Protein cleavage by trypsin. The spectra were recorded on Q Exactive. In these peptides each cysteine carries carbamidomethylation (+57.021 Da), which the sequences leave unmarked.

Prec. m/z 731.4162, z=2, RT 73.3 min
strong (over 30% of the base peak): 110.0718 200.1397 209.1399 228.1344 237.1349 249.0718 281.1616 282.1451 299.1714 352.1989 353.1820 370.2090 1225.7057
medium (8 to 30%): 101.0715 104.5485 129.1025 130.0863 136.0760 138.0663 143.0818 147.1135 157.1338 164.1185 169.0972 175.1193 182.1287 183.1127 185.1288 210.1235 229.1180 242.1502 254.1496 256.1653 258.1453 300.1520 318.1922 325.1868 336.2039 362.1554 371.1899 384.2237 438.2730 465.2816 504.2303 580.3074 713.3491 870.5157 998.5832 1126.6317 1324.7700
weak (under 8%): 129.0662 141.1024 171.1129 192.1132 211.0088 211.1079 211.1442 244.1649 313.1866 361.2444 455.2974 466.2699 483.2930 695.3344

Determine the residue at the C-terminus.
R, that is, arginine.

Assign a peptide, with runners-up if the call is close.
HVVQQQVQVLQR
Reliability: confident, 99%

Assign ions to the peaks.
imm(Q) (101.07); imm(H) (110.07); y1 (175.12); a2 (209.14); b2 (237.13); b3-H2O (318.19); b3 (336.20); y7 (870.52); y8 (998.58); y9 (1126.63); y10 (1225.71); y11 (1324.77)

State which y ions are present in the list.
y1, y7, y8, y9, y10 and y11.

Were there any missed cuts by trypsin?
No site was missed.

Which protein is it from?
Filamentous hemagglutinin (fhaB, A0ABR4RJ02), residues 3017 to 3028.